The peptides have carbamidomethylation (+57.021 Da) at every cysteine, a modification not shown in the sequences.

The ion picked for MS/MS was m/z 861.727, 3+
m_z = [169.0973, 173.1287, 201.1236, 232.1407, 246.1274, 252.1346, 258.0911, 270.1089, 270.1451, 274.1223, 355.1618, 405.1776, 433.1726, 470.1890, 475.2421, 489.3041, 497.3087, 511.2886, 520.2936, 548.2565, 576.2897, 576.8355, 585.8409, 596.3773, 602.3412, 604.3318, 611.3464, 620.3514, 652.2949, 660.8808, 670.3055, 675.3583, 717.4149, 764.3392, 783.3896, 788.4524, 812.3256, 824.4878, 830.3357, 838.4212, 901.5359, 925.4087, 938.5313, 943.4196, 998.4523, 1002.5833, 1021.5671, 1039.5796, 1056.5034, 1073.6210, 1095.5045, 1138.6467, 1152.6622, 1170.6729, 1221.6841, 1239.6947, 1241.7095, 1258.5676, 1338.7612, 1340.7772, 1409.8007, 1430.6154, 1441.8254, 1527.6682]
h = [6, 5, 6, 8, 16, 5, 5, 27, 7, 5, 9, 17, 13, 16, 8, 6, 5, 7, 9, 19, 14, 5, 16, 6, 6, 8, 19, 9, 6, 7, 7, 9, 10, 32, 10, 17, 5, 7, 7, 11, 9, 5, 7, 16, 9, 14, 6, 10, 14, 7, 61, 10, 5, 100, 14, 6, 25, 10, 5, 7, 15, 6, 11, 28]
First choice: CIPEQDSLLPGDYPCYVTGWGR (0.99)
Calculated monoisotopic mass: 2582.1570 Da; Intensity explained: 44%; Cleavages seen: 13 of 21; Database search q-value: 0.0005; Observed mass: 2582.159 Da; Cleavage: one end was not made by the enzyme; Stretches of unproven order: C1-I2, P3-S7, G11-D12, G19-W20, G21-R22
Annotated peaks: {"y(2)": 232.1407, "a(2)": 246.1274, "int. PGD": 270.1089, "b(2)": 274.1223, "int. PEQ": 355.1618, "int. PGDY": 433.1726, "int. PEQD": 470.1890, "y(4)": 475.2421, "y(9)(2+)": 548.2565, "y(5)": 576.2897, "int. PEQDSL": 670.3055, "y(6)": 675.3583, "y(13)(2+)": 764.3392, "b(7)-H2O": 812.3256, "b(7)": 830.3357, "y(7)": 838.4212, "b(8)-H2O": 925.4087, "b(8)": 943.4196, "y(8)": 998.4523, "b(9)": 1056.5034, "y(9)": 1095.5045, "y(10)": 1258.5676, "y(12)": 1430.6154, "y(13)": 1527.6682}

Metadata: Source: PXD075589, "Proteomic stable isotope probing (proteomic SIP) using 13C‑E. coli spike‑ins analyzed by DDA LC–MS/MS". The proteins had been digested by trypsin. Acquisition: HCD on Orbitrap Fusion.